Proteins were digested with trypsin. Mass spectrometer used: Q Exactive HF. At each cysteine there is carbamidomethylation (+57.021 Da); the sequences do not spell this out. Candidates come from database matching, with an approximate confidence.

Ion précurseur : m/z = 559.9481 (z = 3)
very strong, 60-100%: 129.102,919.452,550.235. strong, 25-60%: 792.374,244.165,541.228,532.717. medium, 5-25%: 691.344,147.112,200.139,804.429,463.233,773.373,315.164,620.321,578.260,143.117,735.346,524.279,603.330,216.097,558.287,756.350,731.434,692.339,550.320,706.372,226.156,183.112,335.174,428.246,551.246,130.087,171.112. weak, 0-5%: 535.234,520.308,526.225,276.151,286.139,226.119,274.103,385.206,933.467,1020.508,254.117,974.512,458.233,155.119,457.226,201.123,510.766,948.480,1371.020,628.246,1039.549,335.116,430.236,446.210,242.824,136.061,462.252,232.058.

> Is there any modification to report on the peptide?
None to report.

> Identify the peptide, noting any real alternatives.
GKTDGVTNIGDGTSVEK, 0.99

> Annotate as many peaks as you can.
m/z 129.102: y1-H2O
m/z 792.374: y8
m/z 147.112: y1
m/z 463.233: b10-H2O++
m/z 773.373: b8
m/z 620.321: y6
m/z 735.346: y7
m/z 558.287: b6
m/z 756.350: b8-NH3
m/z 130.087: y1-NH3
m/z 276.151: y2
m/z 462.252: y4

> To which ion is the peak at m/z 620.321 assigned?
Peak at m/z 620.321, assigned y6: the last 6 residues (GTSVEK), charge 1+.

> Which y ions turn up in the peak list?
y1, y2, y4, y6, y7 and y8.